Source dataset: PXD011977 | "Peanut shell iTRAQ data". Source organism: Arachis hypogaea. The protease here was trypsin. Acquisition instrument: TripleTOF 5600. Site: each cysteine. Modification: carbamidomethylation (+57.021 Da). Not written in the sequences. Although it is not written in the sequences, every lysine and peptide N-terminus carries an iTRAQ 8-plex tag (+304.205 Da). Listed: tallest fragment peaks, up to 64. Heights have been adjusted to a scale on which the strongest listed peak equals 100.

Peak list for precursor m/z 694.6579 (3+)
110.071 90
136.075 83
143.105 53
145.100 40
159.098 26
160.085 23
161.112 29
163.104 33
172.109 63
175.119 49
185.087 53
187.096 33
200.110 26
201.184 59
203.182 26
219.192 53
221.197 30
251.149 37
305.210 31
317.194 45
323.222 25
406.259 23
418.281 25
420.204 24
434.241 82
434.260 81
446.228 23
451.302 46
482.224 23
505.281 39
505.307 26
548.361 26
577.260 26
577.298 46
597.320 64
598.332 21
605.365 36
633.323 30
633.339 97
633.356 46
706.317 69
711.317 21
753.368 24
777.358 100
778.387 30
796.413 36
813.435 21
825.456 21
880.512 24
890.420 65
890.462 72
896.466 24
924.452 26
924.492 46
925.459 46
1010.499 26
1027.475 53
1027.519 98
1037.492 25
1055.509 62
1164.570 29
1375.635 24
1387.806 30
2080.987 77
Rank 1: EAQYQMHLAEMEAAR
Confidence: very strong
Mods: only the fixed ones
Mass error: -22.0 ppm
Explained intensity: 35%
Bonds covered: 10 of 14
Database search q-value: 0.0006
Order taken from the database: A2-Q3, Q5-M6, H7-L8
Assignments:
110.071 90 Imm-H
136.075 83 Imm-Y
143.105 53 n/a
145.100 40 n/a
159.098 26 y(3)++
160.085 23 n/a
161.112 29 n/a
163.104 33 n/a
172.109 63 n/a
175.119 49 y(1)
185.087 53 n/a
187.096 33 n/a
200.110 26 n/a
201.184 59 n/a
203.182 26 n/a
219.192 53 n/a
221.197 30 n/a
251.149 37 n/a
305.210 31 intact tag
317.194 45 y(3)
323.222 25 n/a
406.259 23 a(1)
418.281 25 n/a
420.204 24 n/a
434.241 82 n/a
434.260 81 b(1)
446.228 23 y(4)
451.302 46 n/a
482.224 23 n/a
505.281 39 n/a
505.307 26 n/a
548.361 26 n/a
577.260 26 n/a
577.298 46 n/a
597.320 64 n/a
598.332 21 n/a
605.365 36 a(3)
633.323 30 n/a
633.339 97 n/a
633.356 46 b(3)
706.317 69 y(6)
711.317 21 n/a
753.368 24 b(10)++
777.358 100 y(7)
778.387 30 n/a
796.413 36 b(4)
813.435 21 n/a
825.456 21 n/a
880.512 24 n/a
890.420 65 n/a
890.462 72 n/a
896.466 24 n/a
924.452 26 n/a
924.492 46 n/a
925.459 46 n/a
1010.499 26 n/a
1027.475 53 n/a
1027.519 98 y(9)
1037.492 25 b(6)-H2O
1055.509 62 b(6)
1164.570 29 n/a
1375.635 24 n/a
1387.806 30 n/a
2080.987 77 n/a